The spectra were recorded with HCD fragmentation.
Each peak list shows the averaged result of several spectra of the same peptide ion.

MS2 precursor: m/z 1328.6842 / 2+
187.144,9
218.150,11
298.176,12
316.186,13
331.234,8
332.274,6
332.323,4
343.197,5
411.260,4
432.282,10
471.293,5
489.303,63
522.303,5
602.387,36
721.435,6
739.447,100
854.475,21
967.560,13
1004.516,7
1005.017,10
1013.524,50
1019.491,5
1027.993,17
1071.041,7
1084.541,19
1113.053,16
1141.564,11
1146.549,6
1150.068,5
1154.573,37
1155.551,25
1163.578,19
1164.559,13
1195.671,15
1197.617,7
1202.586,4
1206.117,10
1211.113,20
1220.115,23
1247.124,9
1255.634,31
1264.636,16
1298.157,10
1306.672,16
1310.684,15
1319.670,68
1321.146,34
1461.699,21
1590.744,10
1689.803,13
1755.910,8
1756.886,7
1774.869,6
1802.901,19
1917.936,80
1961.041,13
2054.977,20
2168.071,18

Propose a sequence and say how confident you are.
TLTISDNGVGMTRDEVIDHLGTIAK
Assignment confidence: confident, 99%

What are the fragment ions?
y2 (218.150), y3 (331.234), y4 (432.282), y5 (489.303), y6 (602.387), y7 (739.447), y8 (854.475), y9 (967.560), y11 (1195.671), y12 (1310.684), y16 (1755.910), y19²⁺ (1013.524), y20²⁺ (1071.041), b3 (316.186), b14 (1461.699), b15 (1590.744), b16 (1689.803), b17 (1802.901), b18 (1917.936), b19 (2054.977), b19²⁺ (1027.993), b20 (2168.071), b20²⁺ (1084.541), b21²⁺ (1113.053), b22²⁺ (1163.578), b23²⁺ (1220.115), b24²⁺ (1255.634), y5-H2O (471.293), y7-H2O (721.435), y19-H2O²⁺ (1004.516), y19-NH3²⁺ (1005.017), b3-H2O (298.176), b4-H2O (411.260), b19-NH3²⁺ (1019.491), b22-H2O²⁺ (1154.573), b23-H2O²⁺ (1211.113), b24-NH3²⁺ (1247.124), a2 (187.144), precursor-H2O²⁺ (1319.670), GTIA internal (343.197), y16+i (1756.886)

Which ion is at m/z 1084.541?
m/z 1084.541 is b20²⁺: the first 20 residues (TLTISDNGVGMTRDEVIDHL), charge 2+.

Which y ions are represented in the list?
y2, y3, y4, y5, y6, y7, y8, y9, y11, y12, y16, y19 and y20.